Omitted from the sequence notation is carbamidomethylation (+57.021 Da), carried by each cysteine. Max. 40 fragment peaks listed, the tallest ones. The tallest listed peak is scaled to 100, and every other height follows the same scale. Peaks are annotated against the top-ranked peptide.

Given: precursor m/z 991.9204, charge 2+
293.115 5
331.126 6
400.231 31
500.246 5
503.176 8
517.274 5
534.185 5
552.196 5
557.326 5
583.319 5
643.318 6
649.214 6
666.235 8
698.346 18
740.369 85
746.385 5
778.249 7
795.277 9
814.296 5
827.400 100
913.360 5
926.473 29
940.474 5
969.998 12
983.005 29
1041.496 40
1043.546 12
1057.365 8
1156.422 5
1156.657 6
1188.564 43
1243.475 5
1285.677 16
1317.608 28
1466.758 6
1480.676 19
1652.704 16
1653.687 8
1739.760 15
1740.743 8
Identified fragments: internal YE at 293.12, b3 at 331.13, y3 at 400.23, b5 at 503.18, y6 at 643.32, b6-NH3 at 649.21, b6 at 666.24, y7 at 740.37, b7-NH3 at 778.25, b7 at 795.28, y8 at 827.40, y9 at 926.47, y10 at 1041.50, b9 at 1057.37, b10 at 1156.42, y11 at 1188.56, b11 at 1243.48, y12 at 1317.61, y13 at 1480.68, y15 at 1652.70, y16 at 1739.76
Plausible peptides:
- NESGDYEFDVSPGGEPQR (0.99)
Monoisotopic mass: 1981.8290 Da | Error: -1.4 ppm | Share of listed intensity explained: 74% | Bond coverage: 11 of 17 | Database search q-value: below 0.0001 | Species: Myxococcus xanthus | Neutral mass: 1981.826 Da
Probably mixed in: PTIRDDEIPSATGIPSSAR [z=2] - y5 at 517.27, b5 at 583.32, b6 at 698.35, b8 at 940.47, y11 at 1043.55, y13 at 1285.68, b14 at 1466.76

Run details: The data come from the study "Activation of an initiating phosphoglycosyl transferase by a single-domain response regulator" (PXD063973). The analysed material came from Myxococcus xanthus DK 1622. Sample conditions: strain: DK1622 background; material: cells. For digestion, trypsin was used. Precursors were fragmented using HCD; instrument: Orbitrap Exploris 480.